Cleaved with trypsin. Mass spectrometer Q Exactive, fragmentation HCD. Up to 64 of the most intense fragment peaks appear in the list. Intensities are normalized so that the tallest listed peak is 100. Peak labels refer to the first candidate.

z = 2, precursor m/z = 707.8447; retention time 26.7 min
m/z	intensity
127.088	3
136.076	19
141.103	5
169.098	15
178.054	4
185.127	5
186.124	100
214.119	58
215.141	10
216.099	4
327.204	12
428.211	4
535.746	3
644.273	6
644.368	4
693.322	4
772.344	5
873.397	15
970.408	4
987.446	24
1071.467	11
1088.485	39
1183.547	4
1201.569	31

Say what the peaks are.
185.127 y1 +R[Label:13C(6)15N(4)], 428.211 y3 +NE, 772.344 y6 +QSE, 873.397 y7 +T, 987.446 y8 +N, 1088.485 y9 +T, 1201.569 y10 +L, 214.119 b2 +NV, 327.204 b3 +L, 970.408 y8-NH3, 1071.467 y9-NH3, 535.746 y9-H2O 2+, 1183.547 y10-H2O, 186.124 a2, 215.141 int. LT, 216.099 int. TN

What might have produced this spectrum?
NVLTNTQSENER[Label:13C(6)15N(4)]
Match probability: 0.99
Could also be: none found